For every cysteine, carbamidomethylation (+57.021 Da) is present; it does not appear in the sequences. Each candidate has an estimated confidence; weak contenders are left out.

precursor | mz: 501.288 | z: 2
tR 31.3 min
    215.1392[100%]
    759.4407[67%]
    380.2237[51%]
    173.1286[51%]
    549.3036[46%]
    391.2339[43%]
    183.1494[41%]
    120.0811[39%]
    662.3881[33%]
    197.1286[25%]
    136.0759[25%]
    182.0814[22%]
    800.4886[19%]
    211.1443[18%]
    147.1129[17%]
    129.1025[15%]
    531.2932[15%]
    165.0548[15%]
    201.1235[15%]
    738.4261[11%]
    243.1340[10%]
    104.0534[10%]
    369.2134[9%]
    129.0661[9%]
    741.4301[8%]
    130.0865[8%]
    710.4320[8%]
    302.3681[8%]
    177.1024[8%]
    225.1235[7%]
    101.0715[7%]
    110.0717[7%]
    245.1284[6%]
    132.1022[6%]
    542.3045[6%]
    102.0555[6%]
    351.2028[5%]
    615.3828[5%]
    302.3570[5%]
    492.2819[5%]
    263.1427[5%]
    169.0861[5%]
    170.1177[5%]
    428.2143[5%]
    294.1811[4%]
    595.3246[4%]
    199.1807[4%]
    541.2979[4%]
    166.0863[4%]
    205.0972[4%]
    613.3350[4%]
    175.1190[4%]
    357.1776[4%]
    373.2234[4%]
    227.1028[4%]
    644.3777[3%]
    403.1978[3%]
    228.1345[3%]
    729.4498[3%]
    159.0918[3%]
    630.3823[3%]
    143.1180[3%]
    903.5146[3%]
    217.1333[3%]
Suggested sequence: EIPLGTPFK
ID confidence: 99%
Modified residues: none
Calculated monoisotopic mass: 1000.5593 Da
Bond coverage: 7 of 8
Neutral mass: 1000.561 Da
Ion assignments: y1+ +K at 147.11, y2+ +F at 294.18, y3+ +P at 391.23, y4+ +T at 492.28, y5+ +G at 549.30, y6+ +L at 662.39, y7+ +P at 759.44, y7++ at 380.22, b2+ +EI at 243.13, y1-H2O+ at 129.10, y1-NH3+ at 130.09, y3-H2O+ at 373.22, y5-H2O+ at 531.29, y6-H2O+ at 644.38, y7-H2O+ at 741.43, b2-H2O+ at 225.12, a1+ at 102.06, a2+ at 215.14, internal IP-CO at 183.15, internal IP at 211.14, internal PF-CO at 217.13, internal PF at 245.13, internal PLGT at 369.21, internal GTPF at 403.20, internal PLGTPF at 613.34, immonium F at 120.08

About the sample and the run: This one is from Legionella pneumophila. The peptides come from proteins digested with trypsin. Note that the data were acquired on Q Exactive with HCD fragmentation.